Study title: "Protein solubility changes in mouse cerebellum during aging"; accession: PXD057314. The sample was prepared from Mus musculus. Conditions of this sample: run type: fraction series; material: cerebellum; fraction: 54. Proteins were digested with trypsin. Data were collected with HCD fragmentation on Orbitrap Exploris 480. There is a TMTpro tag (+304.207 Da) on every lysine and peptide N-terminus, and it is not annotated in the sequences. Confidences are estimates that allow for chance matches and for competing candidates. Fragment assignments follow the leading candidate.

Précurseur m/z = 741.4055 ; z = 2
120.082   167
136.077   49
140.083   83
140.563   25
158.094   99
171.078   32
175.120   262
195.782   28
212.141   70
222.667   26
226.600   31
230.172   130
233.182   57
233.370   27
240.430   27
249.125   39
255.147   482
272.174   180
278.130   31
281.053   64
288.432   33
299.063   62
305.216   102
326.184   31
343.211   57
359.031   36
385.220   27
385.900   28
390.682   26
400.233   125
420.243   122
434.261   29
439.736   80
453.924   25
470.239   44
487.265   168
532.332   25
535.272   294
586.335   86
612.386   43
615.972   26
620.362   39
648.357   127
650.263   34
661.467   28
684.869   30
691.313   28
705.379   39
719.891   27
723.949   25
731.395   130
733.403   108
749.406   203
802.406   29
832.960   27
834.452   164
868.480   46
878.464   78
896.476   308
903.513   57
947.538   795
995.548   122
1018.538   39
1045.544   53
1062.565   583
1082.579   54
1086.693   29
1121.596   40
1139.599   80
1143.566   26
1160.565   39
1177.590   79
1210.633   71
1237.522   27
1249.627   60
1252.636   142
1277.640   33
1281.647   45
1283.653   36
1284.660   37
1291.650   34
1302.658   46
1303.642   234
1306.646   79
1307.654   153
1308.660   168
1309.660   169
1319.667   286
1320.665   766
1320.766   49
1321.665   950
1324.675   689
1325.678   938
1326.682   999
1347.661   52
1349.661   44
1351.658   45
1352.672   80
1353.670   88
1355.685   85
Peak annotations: 947.538 (y_9) | 1062.565 (y_10) | 255.147 (y_2-17) | 896.476 (b_5) | 535.272 (b_2) | 175.120 (y_1) | 749.406 (b_4) | 272.174 (y_2) | 487.265 (y_5) | 120.082 (imm(F)) | 834.452 (y_8) | 731.395 (b_4-18) | 648.357 (b_3) | 400.233 (y_4) | 995.548 (b_6) | 420.243 (b_1) | 733.403 (y_7) | 305.216 (intact tag) | 158.094 (y_1-17) | 586.335 (y_6) | 1139.599 (b_8) | 878.464 (b_5-18) | 1210.633 (b_9) | 343.211 (y_3) | 1082.579 (b_7) | 1045.544 (y_10-17) | 868.480 (a_5) | 470.239 (y_5-17) | 1121.596 (b_8-18) | 620.362 (a_3) | 326.184 (y_3-17)
Proposed peptide: DDITFVSGAPR (99%)
Modifications: only the fixed ones
Formula: C59[13C]7H105N15[15N]2O21
Share of listed intensity explained: 39%
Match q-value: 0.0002
From protein: Integrin alpha-6 (Itga6, Q61739)
Position in protein: 272-282
Organism: Mus musculus
Precursor neutral mass: 1480.796 Da